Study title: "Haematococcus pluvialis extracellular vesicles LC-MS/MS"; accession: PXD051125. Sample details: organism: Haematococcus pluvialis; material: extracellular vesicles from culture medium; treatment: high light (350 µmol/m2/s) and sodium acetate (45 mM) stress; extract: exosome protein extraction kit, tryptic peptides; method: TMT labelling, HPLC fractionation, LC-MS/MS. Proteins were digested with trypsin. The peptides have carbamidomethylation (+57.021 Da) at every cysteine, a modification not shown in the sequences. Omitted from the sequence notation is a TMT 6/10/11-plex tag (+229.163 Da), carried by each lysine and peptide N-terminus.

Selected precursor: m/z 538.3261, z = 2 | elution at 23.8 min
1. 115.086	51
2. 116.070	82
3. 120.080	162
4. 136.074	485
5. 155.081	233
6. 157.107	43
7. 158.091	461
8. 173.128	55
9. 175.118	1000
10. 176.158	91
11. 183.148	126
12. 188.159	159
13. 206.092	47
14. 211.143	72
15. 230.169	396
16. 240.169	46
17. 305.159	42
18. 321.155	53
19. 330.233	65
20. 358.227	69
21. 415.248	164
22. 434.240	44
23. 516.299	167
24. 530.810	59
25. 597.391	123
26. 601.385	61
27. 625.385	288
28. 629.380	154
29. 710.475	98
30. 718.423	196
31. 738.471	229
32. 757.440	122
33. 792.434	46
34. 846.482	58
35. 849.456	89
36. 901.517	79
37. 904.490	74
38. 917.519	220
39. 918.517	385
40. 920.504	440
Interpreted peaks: 136.074: imm(Y) | 155.081: GP internal | 157.107: y1-H2O | 158.091: y1-NH3 | 175.118: y1 | 183.148: PI-CO internal | 211.143: PI internal | 230.169: intact tag | 321.155: y2-NH3 | 330.233: a1 | 358.227: b1 | 415.248: b2 | 434.240: y3-NH3 | 597.391: a4 | 625.385: b4 | 710.475: a5 | 718.423: y6 | 738.471: b5 | 901.517: b6
Interpretation: QGPILYR, 0.95
Precursor error: -1.1 ppm
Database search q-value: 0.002
From protein: Dolichyl-diphosphooligosaccharide--protein glycosyltransferase 48 kDa subunit (HaLaN_18904, A0A699ZH78)
Location: 171-177
Cleavage: one end was not made by the enzyme
Residues the ladder does not order: P3-I4